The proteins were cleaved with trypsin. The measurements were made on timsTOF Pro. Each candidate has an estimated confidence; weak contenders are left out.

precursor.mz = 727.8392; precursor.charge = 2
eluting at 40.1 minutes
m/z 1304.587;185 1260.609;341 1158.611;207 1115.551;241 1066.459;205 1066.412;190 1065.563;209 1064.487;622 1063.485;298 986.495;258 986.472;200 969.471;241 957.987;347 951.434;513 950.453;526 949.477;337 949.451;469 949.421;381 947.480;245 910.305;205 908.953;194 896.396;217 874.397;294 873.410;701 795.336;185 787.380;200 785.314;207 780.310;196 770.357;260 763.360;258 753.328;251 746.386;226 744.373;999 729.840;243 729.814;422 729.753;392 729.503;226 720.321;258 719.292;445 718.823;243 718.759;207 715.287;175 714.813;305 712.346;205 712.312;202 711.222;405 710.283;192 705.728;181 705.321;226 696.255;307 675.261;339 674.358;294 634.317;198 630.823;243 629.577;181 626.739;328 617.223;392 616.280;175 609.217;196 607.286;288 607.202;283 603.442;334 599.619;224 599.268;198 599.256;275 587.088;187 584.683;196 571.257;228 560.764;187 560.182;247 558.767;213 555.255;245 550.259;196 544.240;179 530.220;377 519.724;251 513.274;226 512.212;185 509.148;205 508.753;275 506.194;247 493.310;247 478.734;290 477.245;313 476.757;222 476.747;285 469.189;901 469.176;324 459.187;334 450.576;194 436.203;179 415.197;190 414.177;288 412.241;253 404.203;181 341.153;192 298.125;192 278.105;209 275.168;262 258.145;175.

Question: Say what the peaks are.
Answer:
y2	275.168
y6	744.373
y7	873.410
y8	986.495
y9	1115.551
b4	469.189
b8	896.396
y2-NH3	258.145
y8-NH3	969.471
y10-NH3++	607.286

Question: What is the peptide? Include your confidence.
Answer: {"[Gln->pyro-Glu]-QIDELEGQFHQK": "99%"}